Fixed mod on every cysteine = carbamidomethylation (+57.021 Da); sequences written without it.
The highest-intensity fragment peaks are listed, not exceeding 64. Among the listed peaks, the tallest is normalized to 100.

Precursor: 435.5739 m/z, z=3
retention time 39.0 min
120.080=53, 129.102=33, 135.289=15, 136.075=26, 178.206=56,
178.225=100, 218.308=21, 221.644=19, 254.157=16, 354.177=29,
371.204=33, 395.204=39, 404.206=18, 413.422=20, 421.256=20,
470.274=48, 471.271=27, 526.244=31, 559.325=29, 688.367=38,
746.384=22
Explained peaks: 559.33: y4, 688.37: y5, 371.20: b3, 470.27: b4, 746.38: b6, 471.27: y3-NH3, 120.08: b2-NH3²⁺, 354.18: b3-NH3
Proposed sequence: VRDVFEAK[GG]AR
Assignment confidence: 0.90
Not ruled out: none found
Calculated mass: 1303.6997 Da | Bond coverage: 4 of 9 | Organism: Homo sapiens | Measured neutral mass: 1303.700 Da | Order not shown by the fragments: V1-D3, A7-R10

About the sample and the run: The origin of the sample is Homo sapiens. Experimental condition: strain: HEK293T; material: cells; genotype: mysterin RING finger and RZ finger mutant (H4014N/H4509A) overexpression; extract: K-ε-GG ubiquitin remnant peptide enrichment. The proteins were cleaved with trypsin. Instrument: Orbitrap Fusion Lumos (fragmentation by HCD).